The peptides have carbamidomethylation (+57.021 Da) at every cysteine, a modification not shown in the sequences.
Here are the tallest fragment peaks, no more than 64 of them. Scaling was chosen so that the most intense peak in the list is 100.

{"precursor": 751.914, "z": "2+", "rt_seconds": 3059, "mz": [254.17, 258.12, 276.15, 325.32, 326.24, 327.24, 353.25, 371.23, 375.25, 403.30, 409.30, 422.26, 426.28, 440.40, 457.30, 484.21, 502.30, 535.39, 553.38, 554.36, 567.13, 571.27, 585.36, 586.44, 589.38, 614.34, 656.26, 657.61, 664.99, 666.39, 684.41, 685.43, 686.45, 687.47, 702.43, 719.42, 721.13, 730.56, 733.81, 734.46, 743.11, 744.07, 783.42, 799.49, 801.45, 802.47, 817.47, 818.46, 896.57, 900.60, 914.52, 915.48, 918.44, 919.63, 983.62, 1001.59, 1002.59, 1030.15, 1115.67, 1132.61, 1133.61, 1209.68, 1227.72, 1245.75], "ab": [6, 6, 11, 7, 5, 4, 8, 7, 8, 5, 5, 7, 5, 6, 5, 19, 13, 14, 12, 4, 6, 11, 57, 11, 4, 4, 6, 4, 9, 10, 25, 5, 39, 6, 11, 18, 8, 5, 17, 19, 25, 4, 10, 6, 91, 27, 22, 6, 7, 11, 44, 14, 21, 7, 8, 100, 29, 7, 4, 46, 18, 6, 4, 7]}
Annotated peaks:
| m/z | ion |
|---|---|
| 276.15 | y2 |
| 375.25 | y3 |
| 585.36 | y5 |
| 686.45 | y6 |
| 801.45 | y7 |
| 914.52 | y8 |
| 1001.59 | y9 |
| 1132.61 | y10 |
| 1245.75 | y11 |
| 371.23 | b4 |
| 502.30 | b5 |
| 589.38 | b6 |
| 702.43 | b7 |
| 817.47 | b8 |
| 918.44 | b9 |
| 783.42 | y7-H2O |
| 896.57 | y8-H2O |
| 983.62 | y9-H2O |
| 1115.67 | y10-NH3 |
| 664.99 | y12-H2O++ |
| 353.25 | b4-H2O |
| 484.21 | b5-H2O |
| 571.27 | b6-H2O |
| 684.41 | b7-H2O |
| 799.49 | b8-H2O |
| 1209.68 | b12-H2O |
| 743.11 | prec-H2O++ |
| 586.44 | y5 isotope |
| 685.43 | b7-H2O isotope |
| 687.47 | y6 isotope |
| 802.47 | y7 isotope |
| 818.46 | b8 isotope |
| 915.48 | y8 isotope |
| 919.63 | b9 isotope |
| 1002.59 | y9 isotope |
| 1133.61 | y10 isotope |
Assignment: VGTLMSLDTPLVTR
Probability: 99%
Not ruled out: nothing close
Calculated mass: 1501.8174 Da | Intensity explained: 77% | Backbone bonds with an ion: 9 of 13 | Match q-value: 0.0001 | Protein match: AB hydrolase-1 domain-containing protein (Tb07.15M23.630, Q57Y49) | Protein positions: 170-183 | Residues whose order the peaks leave open: V1-T3, P10-L11, T13-R14

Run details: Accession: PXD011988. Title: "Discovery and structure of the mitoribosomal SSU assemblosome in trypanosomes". This one is from Trypanosoma brucei brucei TREU927. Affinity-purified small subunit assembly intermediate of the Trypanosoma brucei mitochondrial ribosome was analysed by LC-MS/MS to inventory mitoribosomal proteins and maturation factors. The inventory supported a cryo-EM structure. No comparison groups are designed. Recorded for this sample: strain: TREU927; material: affinity-purified mitoribosomal small subunit assembly intermediate. Proteins were digested with trypsin. Spectrometer: LTQ Orbitrap Elite. MS2 resolution: low (0.5 m/z tolerance).